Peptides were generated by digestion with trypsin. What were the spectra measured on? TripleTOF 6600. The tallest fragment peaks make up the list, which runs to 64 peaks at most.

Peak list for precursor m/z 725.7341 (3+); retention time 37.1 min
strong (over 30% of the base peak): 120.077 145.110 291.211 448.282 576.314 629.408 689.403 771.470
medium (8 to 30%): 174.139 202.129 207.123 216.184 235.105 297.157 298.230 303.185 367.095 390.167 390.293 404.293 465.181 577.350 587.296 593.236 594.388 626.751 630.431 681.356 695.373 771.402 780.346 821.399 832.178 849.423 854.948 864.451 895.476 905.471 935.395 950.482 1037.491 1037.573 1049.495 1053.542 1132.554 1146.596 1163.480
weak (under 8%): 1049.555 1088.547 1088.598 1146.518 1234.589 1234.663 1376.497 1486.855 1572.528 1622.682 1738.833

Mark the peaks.
ion	m/z
y4	629.408
y1	291.211
imm F	120.077
b5	689.403
whole tag	145.110
b4	576.314
a1	174.139
b7	905.471
b1	202.129
y2	404.293
y13(2+)	864.451
b9-NH3	1132.554

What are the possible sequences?
1. (+144.10)-GVFQITDFPHPYPQLK(+144.10) (0.99)

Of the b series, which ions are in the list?
b1, b4, b5 and b7.